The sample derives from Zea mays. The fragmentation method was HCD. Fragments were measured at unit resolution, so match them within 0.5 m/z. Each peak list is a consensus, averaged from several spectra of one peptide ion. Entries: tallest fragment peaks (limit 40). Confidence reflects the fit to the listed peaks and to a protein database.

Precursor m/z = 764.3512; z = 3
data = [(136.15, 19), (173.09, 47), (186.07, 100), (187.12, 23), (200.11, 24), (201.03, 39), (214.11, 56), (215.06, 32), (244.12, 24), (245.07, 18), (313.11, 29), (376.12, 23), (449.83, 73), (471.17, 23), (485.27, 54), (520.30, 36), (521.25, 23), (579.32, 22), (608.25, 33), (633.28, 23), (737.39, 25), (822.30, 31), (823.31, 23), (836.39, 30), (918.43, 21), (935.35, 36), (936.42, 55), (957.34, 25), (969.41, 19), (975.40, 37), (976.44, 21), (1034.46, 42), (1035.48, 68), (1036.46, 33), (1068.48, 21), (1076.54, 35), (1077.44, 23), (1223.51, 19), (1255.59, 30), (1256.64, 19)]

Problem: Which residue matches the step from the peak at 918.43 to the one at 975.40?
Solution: gap=56.97; residue=glycine (G); residue mass=57.02

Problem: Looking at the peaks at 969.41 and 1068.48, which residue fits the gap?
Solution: The spacing of 99.07 matches valine (V), whose residue mass is 99.07.

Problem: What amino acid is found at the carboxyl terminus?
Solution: R, arginine.

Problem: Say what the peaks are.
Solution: y4 = 520.30, y5 +I = 633.28, y8 +GEV = 918.43, y9 +G = 975.40, y10 +T = 1076.54, y11 +M[Oxidation] = 1223.51, b6^2 = 376.12, b7^2 +M[Oxidation] = 449.83, b8 +A = 969.41, b8^2 = 485.27, b9 +V = 1068.48, b10^2 +M[Oxidation] = 608.25, y9-18 = 957.34, y9 iso1 = 976.44, y10 iso1 = 1077.44

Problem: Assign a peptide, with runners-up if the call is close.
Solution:
  RHNLDDM[Oxidation]AVM[Oxidation]TGGEVISEER (99%)

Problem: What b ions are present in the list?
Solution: b6, b7, b8, b9 and b10.